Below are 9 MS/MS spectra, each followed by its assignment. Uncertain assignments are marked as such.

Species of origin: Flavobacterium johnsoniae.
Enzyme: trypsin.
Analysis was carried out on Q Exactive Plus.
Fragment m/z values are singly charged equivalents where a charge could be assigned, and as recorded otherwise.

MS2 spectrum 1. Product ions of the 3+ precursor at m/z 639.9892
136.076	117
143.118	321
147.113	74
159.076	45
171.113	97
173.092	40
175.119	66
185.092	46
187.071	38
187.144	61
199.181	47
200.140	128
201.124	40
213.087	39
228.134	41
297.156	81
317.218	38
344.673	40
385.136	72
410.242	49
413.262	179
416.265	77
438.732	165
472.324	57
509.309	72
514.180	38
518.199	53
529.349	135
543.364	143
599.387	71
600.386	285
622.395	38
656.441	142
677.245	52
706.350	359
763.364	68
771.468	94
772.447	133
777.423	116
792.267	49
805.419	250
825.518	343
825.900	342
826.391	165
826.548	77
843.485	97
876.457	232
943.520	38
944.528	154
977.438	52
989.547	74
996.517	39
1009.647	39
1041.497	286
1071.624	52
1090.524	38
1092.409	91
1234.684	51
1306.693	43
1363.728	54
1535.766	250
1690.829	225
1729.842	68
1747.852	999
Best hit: AVPDGDEYD(+57.02)KDIALAIR (confidence 0.45); AVPDGDEYDK(+57.02)DIALAIR (confidence 0.25)
Neutral mass: 1916.946 Da
Peak identities under the best match: 136.076 imm Y | 143.118 a2 | 171.113 b2 | 175.119 y1 | 385.136 int PDGD | 472.324 y4 | 514.180 int PDGDE | 543.364 y5 | 656.441 y6 | 677.245 int PDGDEY | 771.468 y7 | 825.900 y14 2+ | 1071.624 y9 | 1234.684 y10 | 1363.728 y11 | 1535.766 y13 | 1729.842 y15-H2O | 1747.852 y15

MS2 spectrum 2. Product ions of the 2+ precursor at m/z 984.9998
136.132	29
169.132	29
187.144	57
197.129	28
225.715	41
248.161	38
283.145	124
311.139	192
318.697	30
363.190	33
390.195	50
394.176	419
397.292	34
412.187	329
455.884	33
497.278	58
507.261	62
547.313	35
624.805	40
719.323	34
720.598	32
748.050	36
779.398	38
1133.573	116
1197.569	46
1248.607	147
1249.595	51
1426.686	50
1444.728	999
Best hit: FYTIPVN(+0.98)GGNATEIKDTK (confidence 0.90)
Chemical formula: C88H137N21O30
Intensity explained: 80%
Backbone bonds with an ion: 7 of 17
Organism: Flavobacterium johnsoniae
Neutral mass: 1967.985 Da
Peak identities: 169.132 int PV-CO | 197.129 int PV | 248.161 y2 | 283.145 a2 | 311.139 b2 | 363.190 y3 | 394.176 b3-H2O | 412.187 b3 | 507.261 b4-H2O | 624.805 y12 2+ | 1133.573 y11 | 1248.607 y12 | 1444.728 y14

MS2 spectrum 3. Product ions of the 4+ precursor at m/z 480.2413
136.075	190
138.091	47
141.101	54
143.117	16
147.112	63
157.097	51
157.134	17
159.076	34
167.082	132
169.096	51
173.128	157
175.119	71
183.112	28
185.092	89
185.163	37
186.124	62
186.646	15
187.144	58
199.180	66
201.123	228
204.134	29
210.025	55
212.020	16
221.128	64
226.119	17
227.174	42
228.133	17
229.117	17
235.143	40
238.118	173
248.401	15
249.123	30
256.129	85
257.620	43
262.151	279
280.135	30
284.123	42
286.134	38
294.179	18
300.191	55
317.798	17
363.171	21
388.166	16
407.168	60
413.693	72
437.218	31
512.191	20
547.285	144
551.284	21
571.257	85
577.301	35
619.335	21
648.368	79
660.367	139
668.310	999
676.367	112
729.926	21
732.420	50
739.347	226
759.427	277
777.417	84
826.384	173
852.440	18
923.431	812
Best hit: (+57.02)-IDKYVTFAPSAPGHDSR (confidence 0.35); IDK(+57.02)YVTFAPSAPGHDSR (confidence 0.30); ID(+57.02)KYVTFAPSAPGHDSR (confidence 0.05)
Neutral mass: 1916.936 Da
Peak identities under the best match: 136.075 imm Y | 141.101 int AP-CO | 143.117 a1 | 157.097 int PS-CO | 159.076 int SA | 167.082 int PS-H2O | 169.096 int AP | 173.128 int VT-CO | 175.119 y1 | 183.112 int VT-H2O | 185.092 int PS | 201.123 int VT | 221.128 int TF-CO | 226.119 int APG | 238.118 int APS-H2O | 249.123 int TF | 256.129 int APS | 257.620 y4 2+ | 262.151 y2 | 407.168 int PGHD | 413.693 y8 2+ | 571.257 y5 | 577.301 b4 | 648.368 a5 | 668.310 y6 | 676.367 b5 | 739.347 y7 | 777.417 b6 | 826.384 y8 | 923.431 y9

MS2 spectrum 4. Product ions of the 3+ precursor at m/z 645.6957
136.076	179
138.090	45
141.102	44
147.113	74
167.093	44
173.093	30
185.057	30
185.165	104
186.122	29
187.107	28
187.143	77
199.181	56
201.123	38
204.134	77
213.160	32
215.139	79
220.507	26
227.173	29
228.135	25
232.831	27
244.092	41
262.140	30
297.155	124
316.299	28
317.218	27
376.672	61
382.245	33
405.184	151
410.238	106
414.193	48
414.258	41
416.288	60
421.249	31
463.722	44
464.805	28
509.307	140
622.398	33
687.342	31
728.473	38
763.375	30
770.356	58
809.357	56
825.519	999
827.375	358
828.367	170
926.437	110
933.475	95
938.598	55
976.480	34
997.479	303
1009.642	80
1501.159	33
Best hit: (+57.02)-HILM(+15.99)DSGVALPAQIVLGK (confidence 0.70)
Neutral mass: 1934.065 Da
Peak identities: 147.113 y1 | 167.093 a1 | 185.165 int IV-CO | 186.122 y2-H2O | 187.107 y2-NH3 | 199.181 int IL-CO | 204.134 y2 | 213.160 int IV | 227.173 int IL | 228.135 int GVA | 297.155 int PAQ | 317.218 y3 | 376.672 b6-H2O 2+ | 405.184 b7-H2O 2+ | 410.238 int LPAQ | 414.193 b7 2+ | 416.288 y4 | 421.249 b3 | 463.722 b8 2+ | 509.307 int PAQIV | 728.473 y7 | 763.375 b7-CH4SO | 770.356 b6 | 809.357 b7-H2O | 825.519 y8 | 827.375 b7 | 926.437 b8 | 933.475 b9-CH4SO | 938.598 y9 | 997.479 b9 | 1009.642 y10

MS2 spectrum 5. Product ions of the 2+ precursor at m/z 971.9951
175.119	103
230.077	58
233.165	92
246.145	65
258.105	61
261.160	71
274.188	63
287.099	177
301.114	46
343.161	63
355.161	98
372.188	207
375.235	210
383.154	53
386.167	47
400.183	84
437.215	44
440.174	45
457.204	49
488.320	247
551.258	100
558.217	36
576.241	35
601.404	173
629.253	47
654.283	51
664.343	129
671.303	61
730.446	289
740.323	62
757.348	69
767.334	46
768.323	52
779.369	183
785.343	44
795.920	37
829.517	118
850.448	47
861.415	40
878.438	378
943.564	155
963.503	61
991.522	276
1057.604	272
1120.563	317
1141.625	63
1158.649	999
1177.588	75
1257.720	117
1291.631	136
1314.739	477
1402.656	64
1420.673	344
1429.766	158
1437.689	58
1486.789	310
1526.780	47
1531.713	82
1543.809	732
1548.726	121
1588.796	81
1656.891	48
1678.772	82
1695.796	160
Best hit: GN(+0.98)NLGGDGVTNNVEILTVR (confidence 0.85); GNN(+0.98)LGGDGVTNNVEILTVR (confidence 0.15)
Chemical formula: C80H135N25O31
Intensity explained: 61%
Backbone bonds with an ion: 16 of 18
Organism: Flavobacterium johnsoniae
Neutral mass: 1941.976 Da
Peak identities under the best match: 175.119 y1 | 230.077 int N(+0.98)N | 274.188 y2 | 287.099 b3 | 343.161 int N(+0.98)NL | 372.188 a4 | 375.235 y3 | 383.154 b4-NH3 | 400.183 b4 | 440.174 b5-NH3 | 457.204 b5 | 488.320 y4 | 601.404 y5 | 629.253 b7 | 730.446 y6 | 757.348 a9 | 767.334 b9-H2O | 768.323 b9-NH3 | 785.343 b9 | 829.517 y7 | 943.564 y8 | 1057.604 y9 | 1141.625 y10-NH3 | 1158.649 y10 | 1257.720 y11 | 1314.739 y12 | 1429.766 y13 | 1486.789 y14 | 1526.780 y15-NH3 | 1543.809 y15 | 1656.891 y16

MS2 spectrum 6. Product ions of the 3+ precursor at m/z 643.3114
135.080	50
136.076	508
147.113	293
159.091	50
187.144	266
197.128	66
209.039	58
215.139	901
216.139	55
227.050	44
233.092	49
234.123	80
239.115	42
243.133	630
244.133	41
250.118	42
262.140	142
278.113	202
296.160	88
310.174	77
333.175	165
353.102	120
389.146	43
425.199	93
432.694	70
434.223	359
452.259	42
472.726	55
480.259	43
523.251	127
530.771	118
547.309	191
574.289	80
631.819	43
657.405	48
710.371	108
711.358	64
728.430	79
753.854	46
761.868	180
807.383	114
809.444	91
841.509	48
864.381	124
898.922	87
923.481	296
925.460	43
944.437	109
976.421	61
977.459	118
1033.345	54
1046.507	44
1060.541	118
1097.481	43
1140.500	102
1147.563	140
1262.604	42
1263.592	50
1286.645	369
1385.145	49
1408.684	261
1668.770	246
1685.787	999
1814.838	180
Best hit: unidentified
Neutral mass: 1926.912 Da

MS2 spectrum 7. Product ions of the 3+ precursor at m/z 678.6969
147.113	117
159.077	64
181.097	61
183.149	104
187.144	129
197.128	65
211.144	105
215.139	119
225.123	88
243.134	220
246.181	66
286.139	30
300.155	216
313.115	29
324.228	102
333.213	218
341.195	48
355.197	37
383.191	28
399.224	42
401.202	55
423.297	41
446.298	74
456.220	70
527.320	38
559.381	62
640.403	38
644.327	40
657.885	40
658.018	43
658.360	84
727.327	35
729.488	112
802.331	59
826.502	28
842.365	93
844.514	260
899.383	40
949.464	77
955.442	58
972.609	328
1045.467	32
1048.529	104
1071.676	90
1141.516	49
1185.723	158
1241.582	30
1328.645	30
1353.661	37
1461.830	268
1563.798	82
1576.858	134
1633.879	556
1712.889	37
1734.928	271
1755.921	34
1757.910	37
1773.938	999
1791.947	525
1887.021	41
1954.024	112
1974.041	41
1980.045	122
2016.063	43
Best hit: (+27.99)-TLGTGDFENVKDGLLISVK (confidence 0.90)
Chemical formula: C90H148N22O31
Intensity explained: 70%
Backbone bonds with an ion: 16 of 18
Organism: Flavobacterium johnsoniae
Neutral mass: 2033.069 Da
Peak identities: 147.113 y1 | 159.077 int GT | 215.139 a2 | 225.123 b2-H2O | 243.134 b2 | 246.181 y2 | 286.139 int DGL | 300.155 b3 | 333.213 y3 | 383.191 b4-H2O | 399.224 int DGLL | 401.202 b4 | 446.298 y4 | 559.381 y5 | 657.885 y12 2+ | 729.488 y7 | 826.502 y8-H2O | 844.514 y8 | 972.609 y9 | 1071.676 y10 | 1185.723 y11 | 1461.830 y13 | 1576.858 y14 | 1633.879 y15 | 1734.928 y16 | 1773.938 y17-H2O | 1791.947 y17 | 1887.021 y18-H2O

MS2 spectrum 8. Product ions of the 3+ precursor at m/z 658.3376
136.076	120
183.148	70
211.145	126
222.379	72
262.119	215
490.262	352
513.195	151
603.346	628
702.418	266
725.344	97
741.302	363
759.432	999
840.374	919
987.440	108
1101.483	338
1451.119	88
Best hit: DPN(+0.98)NADLVFNLGVLSANAK (confidence 0.50); DPNN(+0.98)ADLVFNLGVLSANAK (confidence 0.40)
Organism: Flavobacterium johnsoniae
Neutral mass: 1971.991 Da
Peak identities under the best match: 262.119 int FN | 490.262 y5 | 513.195 b5 | 603.346 y6 | 702.418 y7 | 741.302 b7 | 759.432 y8 | 840.374 b8 | 987.440 b9 | 1101.483 b10

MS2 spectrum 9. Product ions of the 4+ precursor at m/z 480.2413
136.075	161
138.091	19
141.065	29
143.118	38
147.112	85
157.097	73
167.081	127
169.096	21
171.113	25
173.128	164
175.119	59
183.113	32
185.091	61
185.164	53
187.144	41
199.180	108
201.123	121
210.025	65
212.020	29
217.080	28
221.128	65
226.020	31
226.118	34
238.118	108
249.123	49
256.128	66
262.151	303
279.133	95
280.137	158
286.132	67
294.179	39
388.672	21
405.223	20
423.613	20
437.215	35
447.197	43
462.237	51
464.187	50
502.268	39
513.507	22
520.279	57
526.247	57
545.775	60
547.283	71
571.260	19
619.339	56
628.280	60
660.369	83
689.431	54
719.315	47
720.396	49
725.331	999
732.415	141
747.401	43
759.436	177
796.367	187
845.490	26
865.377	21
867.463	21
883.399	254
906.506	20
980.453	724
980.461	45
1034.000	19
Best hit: IDKYVTFAPSAPGHD(+57.02)SR (confidence 0.50); IDKYVTFAPSAPGH(+57.02)DSR (confidence 0.25)
Neutral mass: 1916.936 Da
Peak identities under the best match: 136.075 imm Y | 157.097 int PS-CO | 167.081 int PS-H2O | 169.096 int AP | 175.119 y1 | 185.091 int PS | 201.123 a2 | 221.128 int TF-CO | 226.118 int APG | 238.118 int APS-H2O | 249.123 int TF | 256.128 int APS | 262.151 y2 | 286.132 y4 2+ | 464.187 int PGHD(+57.02) | 502.268 b4-H2O | 520.279 b4 | 526.247 y10 2+ | 571.260 y4 | 619.339 b5 | 628.280 y5 | 720.396 b6 | 725.331 y6 | 796.367 y7 | 865.377 y8-H2O | 867.463 b7 | 883.399 y8 | 980.453 y9